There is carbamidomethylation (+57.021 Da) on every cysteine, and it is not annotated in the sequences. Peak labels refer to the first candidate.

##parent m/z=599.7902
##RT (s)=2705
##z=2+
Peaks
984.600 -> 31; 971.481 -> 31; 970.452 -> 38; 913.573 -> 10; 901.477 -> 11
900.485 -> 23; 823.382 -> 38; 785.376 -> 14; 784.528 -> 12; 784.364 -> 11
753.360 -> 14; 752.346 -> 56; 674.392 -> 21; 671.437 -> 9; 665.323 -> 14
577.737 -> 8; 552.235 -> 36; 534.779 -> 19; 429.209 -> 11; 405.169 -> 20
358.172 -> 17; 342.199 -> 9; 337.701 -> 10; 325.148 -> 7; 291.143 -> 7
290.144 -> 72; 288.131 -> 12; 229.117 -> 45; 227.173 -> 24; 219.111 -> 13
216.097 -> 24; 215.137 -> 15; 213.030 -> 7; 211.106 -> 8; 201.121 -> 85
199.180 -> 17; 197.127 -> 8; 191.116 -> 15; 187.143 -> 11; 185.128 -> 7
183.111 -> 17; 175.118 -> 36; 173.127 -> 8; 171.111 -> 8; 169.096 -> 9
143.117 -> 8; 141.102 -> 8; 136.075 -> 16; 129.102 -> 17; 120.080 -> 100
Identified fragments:
m/z 120.080: immonium F
m/z 175.118: y1
m/z 191.116: int(FA-28)
m/z 201.121: a2
m/z 211.106: b2-18
m/z 219.111: int(FA)
m/z 229.117: b2
m/z 290.144: y2
m/z 358.172: b3-18
m/z 405.169: y3
m/z 429.209: b4-18
m/z 552.235: y4
m/z 665.323: y5
m/z 752.346: y6
m/z 823.382: y7
m/z 970.452: y8
Call: EVFASLFN[Deamidated]DR
Estimated probability: 99%
Elemental formula: C54H79N13O18
Theoretical neutral mass: 1197.5666 Da
Mass error: -0.6 ppm
Share of listed intensity explained: 57%
Bonds covered: 8 of 9
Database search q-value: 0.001
Neutral mass: 1197.566 Da

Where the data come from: The peptides come from proteins digested with trypsin. Instrument: Orbitrap Exploris 480, HCD.